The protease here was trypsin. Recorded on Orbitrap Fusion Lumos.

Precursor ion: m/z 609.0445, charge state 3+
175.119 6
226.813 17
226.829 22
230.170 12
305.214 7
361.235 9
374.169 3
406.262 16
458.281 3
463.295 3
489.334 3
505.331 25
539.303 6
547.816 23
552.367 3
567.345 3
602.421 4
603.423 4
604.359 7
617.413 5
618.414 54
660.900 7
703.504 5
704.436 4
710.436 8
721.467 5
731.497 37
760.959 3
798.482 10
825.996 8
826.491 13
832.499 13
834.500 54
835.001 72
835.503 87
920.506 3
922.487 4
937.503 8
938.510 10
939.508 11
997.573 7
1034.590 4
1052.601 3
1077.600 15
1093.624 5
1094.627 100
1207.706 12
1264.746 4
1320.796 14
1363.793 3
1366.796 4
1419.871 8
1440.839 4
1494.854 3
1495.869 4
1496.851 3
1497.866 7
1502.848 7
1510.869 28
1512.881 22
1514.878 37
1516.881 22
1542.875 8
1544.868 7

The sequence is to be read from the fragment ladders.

From precursor m/z 609.0445 and charge 3+, the neutral mass comes to 1824.112 Da.

y ladder, starting at 19.018 for water plus a proton, read from the C-terminus:
y1 175.119: +156.101 = R
y3 721.467: +546.348 = a gap consistent with K(+304.21) + N
y5 997.573: +276.106 = a gap consistent with E + F
y6 1094.627: +97.054 = P
y7 1207.706: +113.079 = L/I
y8 1320.796: +113.090 = L/I
y9 1419.871: +99.075 = V
Remaining mass between the last y ion and MH+: 405.25 = T with the terminal +304.21

b ladder as read from the N-terminus, with a proton (1.007) as the base:
b1 406.262: +405.255 = T with the terminal +304.21
b2 505.331: +99.069 = V
b3 618.414: +113.083 = L/I
b4 731.497: +113.083 = L/I

Sequence with mass gaps: [TMTpro]-TVLLP(276.106 Da)(546.348 Da)R. I and L are not distinguished.

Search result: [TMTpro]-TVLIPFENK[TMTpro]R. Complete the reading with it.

The gap of 276.106 is FE, calculated 276.111.
The gap of 546.348 is NK[TMTpro], calculated 546.345.
The peptide's calculated mass is 1824.112 Da.

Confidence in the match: almost certain
Fragment assignments:
ion	m/z
y1	175.119
y3	721.467
y3++	361.235
y5	997.573
y6	1094.627
y6++	547.816
y7	1207.706
y7++	604.359
y8	1320.796
y8++	660.900
y9	1419.871
y9++	710.436
b1	406.262
b2	505.331
b3	618.414
b4	731.497
y3-NH3	704.436
y4-H2O	832.499
y6-NH3	1077.600
y6-NH3++	539.303
a4	703.504
int(PFE)	374.169
cleaved tag	305.214